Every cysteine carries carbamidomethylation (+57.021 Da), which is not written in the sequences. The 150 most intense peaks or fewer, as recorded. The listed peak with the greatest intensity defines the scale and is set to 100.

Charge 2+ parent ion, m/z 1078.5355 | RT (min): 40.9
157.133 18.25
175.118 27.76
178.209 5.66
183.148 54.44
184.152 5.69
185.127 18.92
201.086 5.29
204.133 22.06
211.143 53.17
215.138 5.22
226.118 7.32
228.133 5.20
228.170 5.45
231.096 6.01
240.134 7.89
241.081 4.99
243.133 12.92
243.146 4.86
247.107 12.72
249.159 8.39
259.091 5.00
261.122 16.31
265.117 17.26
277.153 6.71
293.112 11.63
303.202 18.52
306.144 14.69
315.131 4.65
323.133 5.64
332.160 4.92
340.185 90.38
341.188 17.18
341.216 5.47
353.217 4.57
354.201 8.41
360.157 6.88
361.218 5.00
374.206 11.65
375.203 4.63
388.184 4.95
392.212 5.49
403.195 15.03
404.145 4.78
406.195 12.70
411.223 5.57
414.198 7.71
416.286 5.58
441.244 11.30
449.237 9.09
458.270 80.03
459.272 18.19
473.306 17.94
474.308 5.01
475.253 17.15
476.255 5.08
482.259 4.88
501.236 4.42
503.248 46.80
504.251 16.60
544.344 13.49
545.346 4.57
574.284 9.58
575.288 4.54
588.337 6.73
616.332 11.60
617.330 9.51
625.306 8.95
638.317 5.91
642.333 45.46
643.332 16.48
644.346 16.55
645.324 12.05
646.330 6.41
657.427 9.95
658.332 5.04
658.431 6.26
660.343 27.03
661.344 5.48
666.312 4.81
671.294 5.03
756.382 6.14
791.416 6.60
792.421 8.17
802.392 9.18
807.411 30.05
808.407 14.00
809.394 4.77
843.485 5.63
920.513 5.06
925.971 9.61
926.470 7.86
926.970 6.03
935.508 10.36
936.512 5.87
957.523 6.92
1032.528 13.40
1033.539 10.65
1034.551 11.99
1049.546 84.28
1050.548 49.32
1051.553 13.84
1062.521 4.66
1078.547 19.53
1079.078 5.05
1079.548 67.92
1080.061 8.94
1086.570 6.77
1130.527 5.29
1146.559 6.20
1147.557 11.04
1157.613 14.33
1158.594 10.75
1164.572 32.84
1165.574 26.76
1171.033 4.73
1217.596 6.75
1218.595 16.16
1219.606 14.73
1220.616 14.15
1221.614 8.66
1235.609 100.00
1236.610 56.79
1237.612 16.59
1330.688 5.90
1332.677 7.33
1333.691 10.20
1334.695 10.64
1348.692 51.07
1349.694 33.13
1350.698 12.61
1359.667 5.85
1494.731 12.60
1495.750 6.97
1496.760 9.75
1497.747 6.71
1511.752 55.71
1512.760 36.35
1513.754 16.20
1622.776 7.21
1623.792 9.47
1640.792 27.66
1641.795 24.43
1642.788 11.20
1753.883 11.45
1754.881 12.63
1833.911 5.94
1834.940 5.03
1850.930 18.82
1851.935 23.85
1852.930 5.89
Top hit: AAYPLEYIADNKFW(+15.99)PSVR (75%)
What each peak is:
- IA-CO internal, 157.133
- y1, 175.118
- PL-CO internal, 183.148
- PL-CO internal iso1, 184.152
- IA internal, 185.127
- PL internal, 211.143
- LE-CO internal, 215.138
- LE internal, 243.133
- NK internal, 243.146
- YI-CO internal, 249.159
- YP internal, 261.122
- EY-CO internal, 265.117
- YI internal, 277.153
- EY internal, 293.112
- b3, 306.144
- AYP internal, 332.160
- PLE internal, 340.185
- PLE internal iso1, 341.188
- y3, 361.218
- YPL internal, 374.206
- a4, 375.203
- LEY-H2O internal, 388.184
- b4, 403.195
- LEY internal, 406.195
- IADN internal, 414.198
- y4-NH3, 441.244
- y4, 458.270
- y4 iso1, 459.272
- YPLE internal, 503.248
- YPLE internal iso1, 504.251
- PLEYI internal, 616.332
- a6, 617.330
- y5-H2O, 642.333
- y5-H2O iso1, 643.332
- b6, 645.324
- b6 iso1, 646.330
- y5, 660.343
- y5 iso1, 661.344
- y12++, 756.382
- y6, 807.411
- y6 iso1, 808.407
- y15++, 925.971
- y15++ iso1, 926.470
- y15++ iso2, 926.970
- y7, 935.508
- y7 iso1, 936.512
- y8-NH3, 1032.528
- y8-NH3 iso1, 1033.539
- y8-NH3 iso2, 1034.551
- y8, 1049.546
- y8 iso1, 1050.548
- y8 iso2, 1051.553
- y9-H2O, 1146.559
- y9, 1164.572
- y9 iso1, 1165.574
- y10-H2O, 1217.596
- y10, 1235.609
- y10 iso1, 1236.610
- y10 iso2, 1237.612
- y11-H2O, 1330.688
- y11, 1348.692
- y11 iso1, 1349.694
- y11 iso2, 1350.698
- y12-NH3, 1494.731
- y12, 1511.752
- y12 iso1, 1512.760
- y12 iso2, 1513.754
- y13-H2O, 1622.776
- y13-H2O iso1, 1623.792
- y13, 1640.792
- y13 iso1, 1641.795
- y13 iso2, 1642.788
- y14, 1753.883
- y14 iso1, 1754.881
- y15-NH3, 1833.911
- y15, 1850.930
- y15 iso1, 1851.935
- y15 iso2, 1852.930

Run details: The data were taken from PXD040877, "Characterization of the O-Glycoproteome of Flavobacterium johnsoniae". The sample was obtained from Flavobacterium johnsoniae UW101. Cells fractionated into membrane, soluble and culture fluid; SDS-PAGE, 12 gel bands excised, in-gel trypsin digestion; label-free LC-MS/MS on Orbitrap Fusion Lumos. The sample: strain: UW101; material: soluble fraction; extract: SDS-PAGE gel bands, trypsin digest. The proteins were cleaved with trypsin. The data come from Orbitrap Fusion Lumos.